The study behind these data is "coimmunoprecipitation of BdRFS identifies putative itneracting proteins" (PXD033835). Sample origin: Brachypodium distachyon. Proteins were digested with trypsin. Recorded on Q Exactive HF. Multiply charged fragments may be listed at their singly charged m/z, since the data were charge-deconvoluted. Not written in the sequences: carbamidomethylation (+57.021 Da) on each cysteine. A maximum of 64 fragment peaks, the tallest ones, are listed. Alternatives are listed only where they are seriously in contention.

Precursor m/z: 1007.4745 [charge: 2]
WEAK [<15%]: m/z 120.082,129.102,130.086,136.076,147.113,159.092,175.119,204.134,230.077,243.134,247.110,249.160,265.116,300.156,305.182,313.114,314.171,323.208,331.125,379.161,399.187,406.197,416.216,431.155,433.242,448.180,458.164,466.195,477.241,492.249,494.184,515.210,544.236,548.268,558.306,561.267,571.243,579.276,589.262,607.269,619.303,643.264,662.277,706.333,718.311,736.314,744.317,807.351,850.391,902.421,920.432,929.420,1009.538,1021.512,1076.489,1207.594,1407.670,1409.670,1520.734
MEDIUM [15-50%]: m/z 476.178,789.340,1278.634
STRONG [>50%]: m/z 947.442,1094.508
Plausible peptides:
#1 DGGTYIEAIFPGSSADQTGK, probability 99%
Chemical formula: C87H132N22O33 | Precursor mass error: +0.9 ppm | Cleavages seen: 16 of 19 | From protein: PDZ domain-containing protein (LOC100821847, I1H3B2) | Position in protein: 105-124 | Protein's organism: Brachypodium distachyon | Measured neutral mass: 2012.934 Da | Residues whose order the peaks leave open: D1-G3, G12-S13
Ion assignments: immonium F 120.082 | y1-18 129.102 | y1-17 130.086 | immonium Y 136.076 | y1 147.113 | y2 204.134 | b3 230.077 | internal IE 243.134 | internal TY-18 247.110 | internal TY 265.116 | y3 305.182 | b4-18 313.114 | internal IEA 314.171 | b4 331.125 | internal GGTY 379.161 | internal YIE 406.197 | y4-17 416.216 | y4 433.242 | a5 466.195 | b5-18 476.178 | b5 494.184 | internal PGSSAD 515.210 | y5 548.268 | a6 579.276 | b6-18 589.262 | b6 607.269 | y6 619.303 | y7 706.333 | b7-18 718.311 | b7 736.314 | b8-18 789.340 | b8 807.351 | y9 850.391 | b9-18 902.421 | b9 920.432 | y10-18 929.420 | y10 947.442 | y11-18 1076.489 | y11 1094.508 | y12 1207.594 | y13 1278.634 | y14 1407.670